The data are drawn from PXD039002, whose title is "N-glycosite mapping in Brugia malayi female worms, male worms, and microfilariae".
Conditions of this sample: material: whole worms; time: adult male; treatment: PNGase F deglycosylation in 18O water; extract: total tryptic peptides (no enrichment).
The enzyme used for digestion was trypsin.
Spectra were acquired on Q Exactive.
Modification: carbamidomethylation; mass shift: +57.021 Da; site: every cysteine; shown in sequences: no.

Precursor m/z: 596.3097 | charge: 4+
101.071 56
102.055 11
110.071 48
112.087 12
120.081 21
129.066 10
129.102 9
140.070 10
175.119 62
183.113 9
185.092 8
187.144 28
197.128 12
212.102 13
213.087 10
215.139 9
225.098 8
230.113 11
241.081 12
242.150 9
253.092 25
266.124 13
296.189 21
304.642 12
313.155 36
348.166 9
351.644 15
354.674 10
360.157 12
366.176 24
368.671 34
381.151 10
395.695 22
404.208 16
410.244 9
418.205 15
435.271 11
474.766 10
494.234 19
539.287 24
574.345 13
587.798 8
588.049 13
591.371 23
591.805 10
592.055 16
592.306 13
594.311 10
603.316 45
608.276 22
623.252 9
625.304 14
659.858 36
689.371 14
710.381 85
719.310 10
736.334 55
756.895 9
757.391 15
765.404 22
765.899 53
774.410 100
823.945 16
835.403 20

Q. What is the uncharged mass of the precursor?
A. Evaluating 4 × (m/z − 1.00728) gives 2381.210 Da.

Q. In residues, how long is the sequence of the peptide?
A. 19 residues in total.

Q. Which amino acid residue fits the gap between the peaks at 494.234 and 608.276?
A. The observed gap, 114.042, agrees with the residue mass of asparagine (N), 114.043.

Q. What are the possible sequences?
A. IDHQNQVQTLQEEIDFIRR [99%]

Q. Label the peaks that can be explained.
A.
mz,ion
175.119,y1
591.371,y4
296.189,y4^2+
410.244,y6^2+
474.766,y7^2+
539.287,y8^2+
603.316,y9^2+
659.858,y10^2+
710.381,y11^2+
774.410,y12^2+
823.945,y13^2+
366.176,b3
494.234,b4
608.276,b5
304.642,b5^2+
736.334,b6
368.671,b6^2+
835.403,b7
418.205,b7^2+
574.345,y4-NH3
689.371,y5-NH3
594.311,y9-H2O^2+
765.404,y12-H2O^2+
765.899,y12-NH3^2+
348.166,b3-H2O
719.310,b6-NH3
360.157,b6-NH3^2+
591.805,parent-H2O^4+
592.055,parent-NH3^4+
187.144,int(TL-CO)
197.128,int(TL-H2O)
212.102,int(QT-H2O)
215.139,int(TL)
225.098,int(DH-CO)
230.113,int(QT)
242.150,int(LQ)
253.092,int(DH)
266.124,int(HQ)
381.151,int(DHQ)
101.071,imm(Q)
102.055,imm(E)
110.071,imm(H)
112.087,imm(R-NH3)
120.081,imm(F)
592.306,parent-NH3^4+ 13C